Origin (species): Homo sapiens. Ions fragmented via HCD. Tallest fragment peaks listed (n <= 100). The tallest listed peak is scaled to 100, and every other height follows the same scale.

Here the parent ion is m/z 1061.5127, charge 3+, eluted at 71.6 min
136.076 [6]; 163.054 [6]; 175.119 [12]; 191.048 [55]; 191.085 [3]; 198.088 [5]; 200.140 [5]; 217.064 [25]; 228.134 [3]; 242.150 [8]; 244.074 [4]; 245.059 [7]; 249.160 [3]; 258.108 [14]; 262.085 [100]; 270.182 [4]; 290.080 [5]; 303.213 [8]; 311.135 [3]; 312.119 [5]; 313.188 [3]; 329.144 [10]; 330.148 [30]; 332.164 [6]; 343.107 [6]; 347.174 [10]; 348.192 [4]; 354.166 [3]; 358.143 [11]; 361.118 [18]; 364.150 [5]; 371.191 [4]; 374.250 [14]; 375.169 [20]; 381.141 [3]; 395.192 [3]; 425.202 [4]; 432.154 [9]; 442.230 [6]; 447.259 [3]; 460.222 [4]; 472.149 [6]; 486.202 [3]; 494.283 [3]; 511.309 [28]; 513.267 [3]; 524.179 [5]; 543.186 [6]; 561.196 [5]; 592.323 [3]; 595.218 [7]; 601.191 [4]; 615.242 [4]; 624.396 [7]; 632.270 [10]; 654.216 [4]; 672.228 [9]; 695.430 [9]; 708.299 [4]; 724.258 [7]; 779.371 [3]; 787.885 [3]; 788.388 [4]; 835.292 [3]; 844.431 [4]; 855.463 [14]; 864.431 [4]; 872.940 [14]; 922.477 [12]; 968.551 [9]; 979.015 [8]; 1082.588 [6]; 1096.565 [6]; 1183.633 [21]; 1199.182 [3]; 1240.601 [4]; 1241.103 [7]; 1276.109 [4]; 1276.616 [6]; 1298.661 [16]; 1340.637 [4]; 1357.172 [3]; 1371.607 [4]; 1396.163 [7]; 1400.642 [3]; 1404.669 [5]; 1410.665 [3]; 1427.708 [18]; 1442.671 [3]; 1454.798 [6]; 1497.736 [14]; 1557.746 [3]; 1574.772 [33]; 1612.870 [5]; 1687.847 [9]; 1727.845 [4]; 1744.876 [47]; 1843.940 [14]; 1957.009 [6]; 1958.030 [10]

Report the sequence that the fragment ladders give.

Precursor m/z 1061.5127, charge 3+, neutral mass 3181.516 Da.

y series, read from the C-terminus, starting from water plus a proton (19.018):
y1 175.119: +156.101 = R
y2 303.213: +128.094 = K
y3 374.250: +71.037 = A
y4 511.309: +137.059 = H
y5 624.396: +113.087 = L/I
y6 695.430: +71.034 = A
y7 855.463: +160.033 = C(+57.02)
y8 968.551: +113.088 = L/I
y9 1082.588: +114.037 = N
y10 1183.633: +101.045 = T
y11 1298.661: +115.028 = D
y12 1427.708: +129.047 = E
y13 1574.772: +147.064 = F
y14 1687.847: +113.075 = L/I
y15 1744.876: +57.029 = G
y16 1843.940: +99.064 = V
Going from the last y ion to the whole peptide (MH+): 1338.58 = residues left unassigned

b ions, from the N-terminus, starting at a proton (1.007):
b1 191.048: +190.041 = M(+15.99) with the terminal +43.01
b2 262.085: +71.037 = A
b3 375.169: +113.084 = L/I
b5 632.270: +257.101 = a gap that fits A + W, or C(+57.02) + P, or E + Q (order open)

Given the precursor mass, the b ion at 632.270 and the y ion at 1843.940 break bonds that are 707.32 apart: residues left unassigned

That gives [+43.0058]-M[+15.9949]AL(257.101 Da)(707.32 Da)VGLFEDTNLC[+57.0215]ALHAKR; these steps do not settle the rest. Leu and Ile weigh the same, so both are written L.

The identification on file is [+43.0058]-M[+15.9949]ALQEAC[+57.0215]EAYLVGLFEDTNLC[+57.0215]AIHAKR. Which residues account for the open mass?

257.101 = QE (calculated 257.101)
707.32 = AC[+57.0215]EAYL (calculated 707.295)
The peptide's calculated mass is 3181.499 Da.

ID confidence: 0.99
Annotation:
175.119,y1 +R
303.213,y2 +K
374.250,y3 +A
511.309,y4 +H
624.396,y5 +I
695.430,y6 +A
855.463,y7 +C[+57.0215]
968.551,y8 +L
1082.588,y9 +N
1183.633,y10 +T
592.323,y10^2
1298.661,y11 +D
1427.708,y12 +E
1574.772,y13 +F
787.885,y13^2
1687.847,y14 +L
844.431,y14^2
1744.876,y15 +G
872.940,y15^2
1843.940,y16 +V
922.477,y16^2
979.015,y17^2 +L
1240.601,y21^2
1340.637,y23^2 +EA
1404.669,y24^2 +Q
191.048,b1 +[+43.0058]-M[+15.9949]
262.085,b2 +A
375.169,b3 +L
632.270,b5 +QE
494.283,y4-17
1410.665,y12-17
1557.746,y13-17
779.371,y13-17^2
1727.845,y15-17
864.431,y15-17^2
1396.163,y24-17^2
198.088,b2-64
244.074,b2-18
486.202,b4-17
615.242,b5-17
163.054,a1
347.174,a3
200.140,int. AK
228.134,int. NL
242.150,int. LQ
258.108,int. QE
270.182,int. LVG
290.080,int. C[+57.0215]E
311.135,int. QEA-18
313.188,int. ALQ
329.144,int. QEA
343.107,int. EAC[+57.0215]-18
348.192,int. AYL
361.118,int. EAC[+57.0215]
364.150,int. EAY
371.191,int. LQE
432.154,int. AC[+57.0215]EA
442.230,int. ALQE
447.259,int. AYLV
524.179,int. C[+57.0215]EAY
136.076,immonium Y
788.388,y13^2 isotope
1241.103,y21^2 isotope